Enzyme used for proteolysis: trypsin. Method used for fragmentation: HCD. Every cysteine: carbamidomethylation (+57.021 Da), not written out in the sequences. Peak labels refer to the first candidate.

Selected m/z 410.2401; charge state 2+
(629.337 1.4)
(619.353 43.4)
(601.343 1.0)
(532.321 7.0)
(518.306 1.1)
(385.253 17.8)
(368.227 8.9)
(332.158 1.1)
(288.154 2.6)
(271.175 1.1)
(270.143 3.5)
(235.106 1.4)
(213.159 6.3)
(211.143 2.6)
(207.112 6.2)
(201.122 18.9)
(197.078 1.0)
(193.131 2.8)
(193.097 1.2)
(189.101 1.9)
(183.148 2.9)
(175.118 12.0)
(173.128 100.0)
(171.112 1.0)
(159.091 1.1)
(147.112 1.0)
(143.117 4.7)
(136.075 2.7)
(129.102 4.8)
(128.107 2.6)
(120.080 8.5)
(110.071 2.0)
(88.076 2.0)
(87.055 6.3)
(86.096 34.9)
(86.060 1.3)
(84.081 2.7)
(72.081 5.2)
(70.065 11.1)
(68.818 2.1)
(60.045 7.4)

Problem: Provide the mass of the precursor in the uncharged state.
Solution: The value is 818.466 Da, the product of (m/z − 1.00728) and 2.

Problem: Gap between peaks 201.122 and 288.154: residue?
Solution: The distance between the peaks is 87.032, which fits the residue mass of serine (S), 87.032.

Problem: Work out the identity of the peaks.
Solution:
| m/z | ion |
|---|---|
| 175.12 | y1 |
| 385.25 | y3 |
| 532.32 | y4 |
| 619.35 | y5 |
| 201.12 | b2 |
| 288.15 | b3 |
| 271.18 | y2-17 |
| 368.23 | y3-17 |
| 601.34 | y5-18 |
| 270.14 | b3-18 |
| 60.05 | a1 |
| 173.13 | a2 |
| 183.15 | PI-28 internal |
| 207.11 | SF-28 internal |
| 211.14 | PI internal |
| 235.11 | SF internal |
| 332.16 | SFP internal |
| 70.07 | P immonium |
| 86.10 | L/I immonium |
| 120.08 | F immonium |

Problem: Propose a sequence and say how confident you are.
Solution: SLSFPIR (95%)

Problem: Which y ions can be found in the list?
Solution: y1, y3, y4 and y5.

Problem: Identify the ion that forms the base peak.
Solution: The ion a2 accounts for m/z 173.128: the first 2 residues (SL), charge 1+, minus CO.

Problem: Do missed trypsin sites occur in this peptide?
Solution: It has none.

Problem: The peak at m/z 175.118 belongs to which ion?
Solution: The ion at m/z 175.118 is y1, corresponding to the last residue (R), charge 1+.